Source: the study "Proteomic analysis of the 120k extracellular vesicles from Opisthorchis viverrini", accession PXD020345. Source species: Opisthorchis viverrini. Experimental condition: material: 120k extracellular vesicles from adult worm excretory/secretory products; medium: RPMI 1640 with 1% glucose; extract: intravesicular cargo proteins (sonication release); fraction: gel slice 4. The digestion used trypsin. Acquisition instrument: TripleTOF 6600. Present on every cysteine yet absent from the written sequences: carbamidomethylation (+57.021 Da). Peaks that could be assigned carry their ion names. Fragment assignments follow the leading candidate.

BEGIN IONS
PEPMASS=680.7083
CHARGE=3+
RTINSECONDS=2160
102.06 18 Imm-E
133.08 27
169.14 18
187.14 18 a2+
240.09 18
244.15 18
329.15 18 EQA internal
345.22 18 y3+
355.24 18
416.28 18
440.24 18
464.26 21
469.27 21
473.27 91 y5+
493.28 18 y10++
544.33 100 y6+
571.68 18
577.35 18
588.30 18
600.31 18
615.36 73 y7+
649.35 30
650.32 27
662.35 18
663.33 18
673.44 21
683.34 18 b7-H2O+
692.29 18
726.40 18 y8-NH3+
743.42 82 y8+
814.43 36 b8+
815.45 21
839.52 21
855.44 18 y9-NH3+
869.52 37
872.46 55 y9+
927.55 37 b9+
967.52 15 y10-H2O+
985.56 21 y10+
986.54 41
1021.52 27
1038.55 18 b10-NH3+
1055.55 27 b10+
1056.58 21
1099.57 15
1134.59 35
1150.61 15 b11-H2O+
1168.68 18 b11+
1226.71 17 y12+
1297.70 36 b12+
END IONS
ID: TLDSGLNILQLEQAAGAAVR
Assignment confidence: 90%
Modified residues: none | Elemental formula: C87H150N26O30 | Theoretical neutral mass: 2039.1011 Da | Mass error: +1.0 ppm | Explained intensity: 57% | Backbone bonds with an ion: 9 of 19 | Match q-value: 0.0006 | From protein: UTP--glucose-1-phosphate uridylyltransferase (T265_09173, A0A075A5U2) | Measured neutral mass: 2039.103 Da | Residues whose order the peaks leave open: T1-I8, G16-A17, A18-R20